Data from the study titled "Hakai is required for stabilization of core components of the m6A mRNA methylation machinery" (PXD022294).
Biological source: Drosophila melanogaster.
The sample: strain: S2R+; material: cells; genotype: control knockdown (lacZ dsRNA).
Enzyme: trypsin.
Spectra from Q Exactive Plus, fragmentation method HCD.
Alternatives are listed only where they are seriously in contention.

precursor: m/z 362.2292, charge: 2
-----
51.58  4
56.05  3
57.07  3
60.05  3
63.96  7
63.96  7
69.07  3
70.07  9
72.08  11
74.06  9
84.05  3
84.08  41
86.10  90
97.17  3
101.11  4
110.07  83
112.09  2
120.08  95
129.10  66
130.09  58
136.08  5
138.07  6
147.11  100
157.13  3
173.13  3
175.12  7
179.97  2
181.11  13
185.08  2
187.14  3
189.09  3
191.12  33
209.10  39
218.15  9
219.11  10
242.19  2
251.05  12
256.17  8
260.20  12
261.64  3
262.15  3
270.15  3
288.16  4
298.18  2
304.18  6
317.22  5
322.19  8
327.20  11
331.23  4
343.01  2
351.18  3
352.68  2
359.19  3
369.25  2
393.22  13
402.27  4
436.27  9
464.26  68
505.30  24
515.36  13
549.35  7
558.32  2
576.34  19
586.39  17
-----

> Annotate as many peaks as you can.
147.11  y1 +K
260.20  y2 +I
331.23  y3 +A
402.27  y4 +A
515.36  y5 +L
586.39  y6 +A
209.10  b2 +HA
322.19  b3 +L
393.22  b4 +A
464.26  b5 +A
129.10  y1-H2O
130.09  y1-NH3
242.19  y2-H2O
304.18  b3-H2O
181.11  a2
436.27  a5
256.17  internal ALA
327.20  internal ALAA
369.25  internal LAAI
84.08  K-NH3 immonium
86.10  L/I immonium
101.11  K immonium
110.07  H immonium

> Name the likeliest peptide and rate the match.
- HALAAIK (secure)

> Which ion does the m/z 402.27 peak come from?
The ion observed at m/z 402.27 is y4. It represents the last 4 residues (AAIK), charge 1+.

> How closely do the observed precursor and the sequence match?
We calculate m/z 362.2292, so the error is -0.1 ppm.

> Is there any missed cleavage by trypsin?
Zero missed sites.

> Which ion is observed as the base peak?
The signal at m/z 147.11 is annotated y1: the last residue (K), charge 1+.